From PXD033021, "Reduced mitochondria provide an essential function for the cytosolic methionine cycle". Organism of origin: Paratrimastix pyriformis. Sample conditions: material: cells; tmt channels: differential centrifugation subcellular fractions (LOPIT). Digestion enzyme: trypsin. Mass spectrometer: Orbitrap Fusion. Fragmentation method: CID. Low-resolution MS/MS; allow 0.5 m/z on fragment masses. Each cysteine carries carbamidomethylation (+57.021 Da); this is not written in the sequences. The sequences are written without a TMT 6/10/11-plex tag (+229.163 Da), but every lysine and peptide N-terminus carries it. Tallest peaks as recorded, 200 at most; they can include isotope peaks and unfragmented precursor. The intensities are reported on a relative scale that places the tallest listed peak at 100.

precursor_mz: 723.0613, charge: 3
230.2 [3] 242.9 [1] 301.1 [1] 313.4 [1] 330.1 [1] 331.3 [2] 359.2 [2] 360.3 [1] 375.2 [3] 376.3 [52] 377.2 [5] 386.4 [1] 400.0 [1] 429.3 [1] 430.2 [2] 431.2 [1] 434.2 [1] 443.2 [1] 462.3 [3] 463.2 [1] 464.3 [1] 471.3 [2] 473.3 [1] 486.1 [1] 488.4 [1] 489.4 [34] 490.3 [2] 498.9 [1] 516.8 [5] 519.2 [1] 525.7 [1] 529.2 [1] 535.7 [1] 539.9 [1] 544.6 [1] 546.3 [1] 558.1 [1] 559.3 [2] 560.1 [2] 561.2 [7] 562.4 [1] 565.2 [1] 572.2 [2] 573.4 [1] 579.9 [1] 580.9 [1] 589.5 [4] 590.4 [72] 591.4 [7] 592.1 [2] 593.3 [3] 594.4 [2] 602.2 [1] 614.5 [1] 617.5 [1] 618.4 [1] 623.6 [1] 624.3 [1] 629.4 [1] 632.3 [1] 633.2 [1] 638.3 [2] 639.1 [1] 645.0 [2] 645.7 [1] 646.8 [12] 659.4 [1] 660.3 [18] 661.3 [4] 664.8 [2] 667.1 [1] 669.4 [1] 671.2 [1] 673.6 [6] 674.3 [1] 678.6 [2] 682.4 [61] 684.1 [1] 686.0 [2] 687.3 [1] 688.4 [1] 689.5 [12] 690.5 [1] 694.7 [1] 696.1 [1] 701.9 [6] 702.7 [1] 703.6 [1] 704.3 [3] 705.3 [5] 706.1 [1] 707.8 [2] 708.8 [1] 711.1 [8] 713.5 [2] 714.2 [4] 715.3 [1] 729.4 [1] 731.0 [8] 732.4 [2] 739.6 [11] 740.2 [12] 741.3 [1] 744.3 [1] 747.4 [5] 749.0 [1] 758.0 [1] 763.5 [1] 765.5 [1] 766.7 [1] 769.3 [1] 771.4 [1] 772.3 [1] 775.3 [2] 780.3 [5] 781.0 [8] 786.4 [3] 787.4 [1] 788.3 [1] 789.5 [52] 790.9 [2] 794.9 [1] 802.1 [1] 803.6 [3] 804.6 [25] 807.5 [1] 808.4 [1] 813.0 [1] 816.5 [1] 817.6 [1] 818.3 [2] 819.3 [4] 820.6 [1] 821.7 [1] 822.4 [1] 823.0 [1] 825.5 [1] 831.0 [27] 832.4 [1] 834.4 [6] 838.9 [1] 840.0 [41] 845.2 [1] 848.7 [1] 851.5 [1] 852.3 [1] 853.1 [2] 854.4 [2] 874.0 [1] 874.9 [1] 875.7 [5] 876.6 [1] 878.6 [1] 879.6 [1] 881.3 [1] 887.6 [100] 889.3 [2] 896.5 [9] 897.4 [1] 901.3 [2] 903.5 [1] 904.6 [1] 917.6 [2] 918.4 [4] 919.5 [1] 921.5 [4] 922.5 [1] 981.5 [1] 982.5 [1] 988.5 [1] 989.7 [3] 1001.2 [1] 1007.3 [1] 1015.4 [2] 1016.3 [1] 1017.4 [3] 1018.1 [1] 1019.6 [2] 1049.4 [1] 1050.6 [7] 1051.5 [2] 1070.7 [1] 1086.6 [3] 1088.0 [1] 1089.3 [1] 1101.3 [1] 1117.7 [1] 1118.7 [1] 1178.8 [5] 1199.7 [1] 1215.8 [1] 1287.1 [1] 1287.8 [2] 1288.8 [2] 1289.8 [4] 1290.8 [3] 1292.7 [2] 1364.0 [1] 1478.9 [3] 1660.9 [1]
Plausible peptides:
#1 TMVVSSSEQNADVTIK - 99%
Chemical formula: C86[13C]8H161N21[15N]2O32S | Calculated mass: 2166.1608 Da | Explained intensity: 72% | Bonds covered: 14 of 15 | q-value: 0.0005 | Species: Paratrimastix pyriformis | Precursor neutral mass: 2166.162 Da | Residues whose order the peaks leave open: T1-M2
Annotated peaks: [(376.3, "y1"), (377.2, "y1 13C"), (462.3, "b2"), (463.2, "b2 13C"), (489.4, "y2"), (490.3, "y2 13C"), (516.8, "b8-H2O^2"), (561.2, "b3"), (562.4, "b3 13C"), (590.4, "y3"), (591.4, "y3 13C"), (646.8, "b10^2"), (660.3, "b4"), (661.3, "b4 13C"), (682.4, "b11^2"), (689.5, "y4"), (690.5, "y4 13C"), (701.9, "y11-H2O^2"), (711.1, "y11^2"), (731.0, "b12-H2O^2"), (740.2, "b12^2"), (747.4, "b5"), (786.4, "y5-H2O"), (787.4, "y5-H2O 13C"), (789.5, "b13^2"), (804.6, "y5"), (831.0, "b14-H2O^2"), (834.4, "b6"), (840.0, "b14^2"), (875.7, "y6"), (876.6, "y6 13C"), (887.6, "b15-H2O^2"), (896.5, "b15^2"), (921.5, "b7"), (922.5, "b7 13C"), (989.7, "y7"), (1050.6, "b8"), (1051.5, "b8 13C"), (1292.7, "b10")]